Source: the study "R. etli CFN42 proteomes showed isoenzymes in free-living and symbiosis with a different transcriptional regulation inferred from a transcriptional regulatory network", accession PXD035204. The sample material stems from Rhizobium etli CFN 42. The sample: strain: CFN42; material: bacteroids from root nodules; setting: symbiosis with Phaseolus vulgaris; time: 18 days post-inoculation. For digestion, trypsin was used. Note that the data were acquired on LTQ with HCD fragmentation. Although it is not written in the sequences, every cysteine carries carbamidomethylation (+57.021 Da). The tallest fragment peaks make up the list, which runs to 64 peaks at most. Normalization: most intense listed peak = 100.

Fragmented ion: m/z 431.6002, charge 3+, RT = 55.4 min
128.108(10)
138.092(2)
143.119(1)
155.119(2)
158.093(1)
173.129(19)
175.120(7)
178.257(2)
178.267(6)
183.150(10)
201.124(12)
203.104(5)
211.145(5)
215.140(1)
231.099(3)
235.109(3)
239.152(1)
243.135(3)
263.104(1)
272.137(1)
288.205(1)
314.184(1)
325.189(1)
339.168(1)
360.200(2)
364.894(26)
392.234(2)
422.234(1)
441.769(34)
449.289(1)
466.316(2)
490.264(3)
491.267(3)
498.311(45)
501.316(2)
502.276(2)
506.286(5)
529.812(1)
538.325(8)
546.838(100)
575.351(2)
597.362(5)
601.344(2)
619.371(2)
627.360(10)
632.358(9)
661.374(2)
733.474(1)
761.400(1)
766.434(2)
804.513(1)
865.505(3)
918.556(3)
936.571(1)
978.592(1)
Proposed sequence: VTPLVRPVAANR (confidence 99%)
Precursor error: +4.9 ppm
Explained intensity: 77%
Source protein: Outer membrane protein, OmpA family (RHE_CH02417, Q2K7J1)
Position in protein: 727-738
Organism: Rhizobium etli
Matched peaks: [(158.093, "y1-17"), (173.129, "a2"), (175.120, "y1"), (183.150, "int PL-28"), (201.124, "b2"), (211.145, "int PL"), (272.137, "y2-17"), (314.184, "y6(2+)"), (360.200, "y3"), (364.894, "y10(3+)"), (392.234, "y7(2+)"), (441.769, "y8(2+)"), (466.316, "int PLVR"), (498.311, "y9(2+)"), (538.325, "y10-17(2+)"), (546.838, "y10(2+)"), (597.362, "y11(2+)"), (627.360, "y6"), (766.434, "y7-17"), (865.505, "y8-17"), (978.592, "y9-17")]